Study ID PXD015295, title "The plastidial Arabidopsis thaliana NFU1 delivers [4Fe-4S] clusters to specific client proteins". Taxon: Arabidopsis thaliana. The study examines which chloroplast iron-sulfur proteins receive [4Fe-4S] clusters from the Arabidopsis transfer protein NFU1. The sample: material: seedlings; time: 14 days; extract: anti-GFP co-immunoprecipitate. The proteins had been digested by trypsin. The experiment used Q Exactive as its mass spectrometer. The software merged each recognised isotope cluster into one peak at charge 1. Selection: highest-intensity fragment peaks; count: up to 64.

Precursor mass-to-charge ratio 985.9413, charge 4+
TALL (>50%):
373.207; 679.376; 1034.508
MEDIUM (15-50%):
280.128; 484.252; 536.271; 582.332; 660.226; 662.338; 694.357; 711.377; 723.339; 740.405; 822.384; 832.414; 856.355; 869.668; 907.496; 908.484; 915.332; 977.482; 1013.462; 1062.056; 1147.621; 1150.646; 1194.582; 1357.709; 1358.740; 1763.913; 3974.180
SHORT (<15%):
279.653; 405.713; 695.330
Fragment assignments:
280.128: y2
484.252: b5
694.357: b7-NH3
711.377: b7
907.496: b9
Candidate sequences:
1. GAQQVNLPVPEGC(cam)TDPVAENFDPTARSDDGTC(cam)VYNF (60%)